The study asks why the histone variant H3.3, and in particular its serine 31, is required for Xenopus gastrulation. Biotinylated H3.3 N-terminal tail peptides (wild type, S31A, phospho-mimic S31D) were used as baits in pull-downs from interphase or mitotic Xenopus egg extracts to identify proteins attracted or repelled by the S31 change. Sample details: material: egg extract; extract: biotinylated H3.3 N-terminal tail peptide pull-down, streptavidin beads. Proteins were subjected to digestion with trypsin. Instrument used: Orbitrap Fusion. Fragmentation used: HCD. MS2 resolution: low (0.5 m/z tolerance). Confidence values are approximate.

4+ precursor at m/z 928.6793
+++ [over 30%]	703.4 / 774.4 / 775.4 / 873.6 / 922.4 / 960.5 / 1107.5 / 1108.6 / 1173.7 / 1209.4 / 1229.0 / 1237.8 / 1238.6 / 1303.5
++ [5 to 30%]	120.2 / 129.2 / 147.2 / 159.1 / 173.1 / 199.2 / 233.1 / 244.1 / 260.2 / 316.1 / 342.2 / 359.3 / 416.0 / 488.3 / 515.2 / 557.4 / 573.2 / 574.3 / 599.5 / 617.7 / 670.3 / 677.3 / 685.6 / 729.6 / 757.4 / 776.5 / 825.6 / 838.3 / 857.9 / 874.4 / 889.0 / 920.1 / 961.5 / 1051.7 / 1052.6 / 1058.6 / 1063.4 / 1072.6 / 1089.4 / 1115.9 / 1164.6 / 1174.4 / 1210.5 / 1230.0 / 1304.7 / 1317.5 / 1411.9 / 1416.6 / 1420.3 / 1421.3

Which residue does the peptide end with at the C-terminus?
K, lysine.

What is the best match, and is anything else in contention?
IADKELTDRNWDQEEEEEDAGMFSVASQEVLK
Reliability: secure

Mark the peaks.
y1 at 147.2; Imm-W at 159.1; y2 at 260.2; y3-NH3 at 342.2; y3 at 359.3; y4 at 488.3; b5 at 557.4; b6 at 670.3; y6 at 703.4; b12 2+ at 729.6; y7-NH3 at 757.4; y7 at 774.4; y7 M+1 at 775.4; b21 3+ at 825.6; b14 2+ at 857.9; y8 at 873.6; y8 M+1 at 874.4; b15 2+ at 922.4; y9 at 960.5; y9 M+1 at 961.5; b17 2+ at 1051.7; y27 3+ at 1052.6; y10 at 1107.5; b18 2+ at 1115.9; b19-H2O 2+ at 1164.6; b19 2+ at 1173.7; b20 2+ at 1209.4; b21-H2O 2+ or b21-NH3 2+ at 1229.0; b21 2+ at 1237.8; y11 at 1238.6; b22 2+ at 1303.5; b24 2+ at 1420.3

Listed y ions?
y1, y2, y3, y4, y6, y7, y8, y9, y10, y11 and y27.

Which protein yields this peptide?
Nuclear pore complex protein Nup50 (XELAEV_18016672mg, A0A974D9M1), residues 5 to 36 (other genes whose proteins hold it: 1).

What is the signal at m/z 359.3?
What appears at m/z 359.3 is y3, namely the last 3 residues (VLK), charge 1+.

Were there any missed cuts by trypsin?
After K4 and R9; 2 in total.